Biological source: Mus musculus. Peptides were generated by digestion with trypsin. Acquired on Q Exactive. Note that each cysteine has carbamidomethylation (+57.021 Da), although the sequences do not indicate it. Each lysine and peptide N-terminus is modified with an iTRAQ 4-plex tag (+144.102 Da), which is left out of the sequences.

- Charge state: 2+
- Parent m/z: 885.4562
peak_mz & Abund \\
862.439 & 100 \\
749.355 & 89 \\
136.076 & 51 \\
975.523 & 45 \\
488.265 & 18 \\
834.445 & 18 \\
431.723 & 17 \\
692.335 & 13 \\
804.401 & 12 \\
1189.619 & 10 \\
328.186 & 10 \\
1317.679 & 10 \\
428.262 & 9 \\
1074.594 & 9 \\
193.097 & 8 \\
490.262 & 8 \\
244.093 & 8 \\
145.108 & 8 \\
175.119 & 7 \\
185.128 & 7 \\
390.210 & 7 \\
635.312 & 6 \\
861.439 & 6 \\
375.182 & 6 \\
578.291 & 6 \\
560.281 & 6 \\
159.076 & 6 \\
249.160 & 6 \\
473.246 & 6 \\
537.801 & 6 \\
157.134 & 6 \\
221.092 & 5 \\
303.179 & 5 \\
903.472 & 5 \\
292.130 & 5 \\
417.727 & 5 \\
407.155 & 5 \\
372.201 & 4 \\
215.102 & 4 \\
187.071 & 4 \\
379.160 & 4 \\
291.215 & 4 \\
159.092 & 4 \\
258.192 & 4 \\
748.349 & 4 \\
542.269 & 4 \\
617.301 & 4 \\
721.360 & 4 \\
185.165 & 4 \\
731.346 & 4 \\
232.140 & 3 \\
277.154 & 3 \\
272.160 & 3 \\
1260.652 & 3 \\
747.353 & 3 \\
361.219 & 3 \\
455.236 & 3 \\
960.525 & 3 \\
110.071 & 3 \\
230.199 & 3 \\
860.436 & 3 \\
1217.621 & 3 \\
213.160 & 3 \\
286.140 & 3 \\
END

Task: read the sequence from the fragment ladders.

A neutral mass of 1768.898 Da follows from the precursor at m/z 885.4562 with charge 2+.

b ladder from the N-terminus, baseline proton = 1.007:
b1 232.140: +231.133 = S with the terminal +144.10
b2 303.179: +71.039 = A
b3 390.210: +87.031 = S
b5 578.291: +188.081 = a gap that could be G + M, or S + T
b6 635.312: +57.021 = G
b7 692.335: +57.023 = G
b8 749.355: +57.020 = G
b9 862.439: +113.084 = L/I
b10 975.523: +113.084 = L/I
b11 1074.594: +99.071 = V
b12 1189.619: +115.025 = D
b13 1260.652: +71.033 = A
b14 1317.679: +57.027 = G
Whole peptide (MH+, less water) minus the last b ion: 434.22 = an open gap

The steps fix SAS(188.081 Da)GGGLLVDAG(434.22 Da), where a mass stands for residues that they leave open. L is written for L/I.

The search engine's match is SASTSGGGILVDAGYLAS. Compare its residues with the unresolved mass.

- TS: calculated 188.080, observed 188.081
- YLAS: calculated 434.217, observed 434.22
Peptide mass: 1768.896 Da (calculated).

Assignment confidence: 0.99
Interpreted peaks:
136.076 Imm-Y
145.108 cleaved tag
157.134 int LA-28
159.076 y2-18
185.128 int LA
185.165 int LV-28
187.071 int DA
193.097 int GY-28
213.160 int LV
215.102 int VD
221.092 int GY
232.140 b1
244.093 int DAG
249.160 int YL-28
272.160 y3-18
277.154 int YL
286.140 int VDA
292.130 int AGY
303.179 b2
328.186 int LVD
372.201 b3-18
390.210 b3
407.155 int DAGY
473.246 b4-18
560.281 b5-18
578.291 b5
617.301 b6-18
635.312 b6
692.335 b7
721.360 a8
731.346 b8-18
749.355 b8
834.445 a9
862.439 b9
975.523 b10
1074.594 b11
1189.619 b12
1260.652 b13
1317.679 b14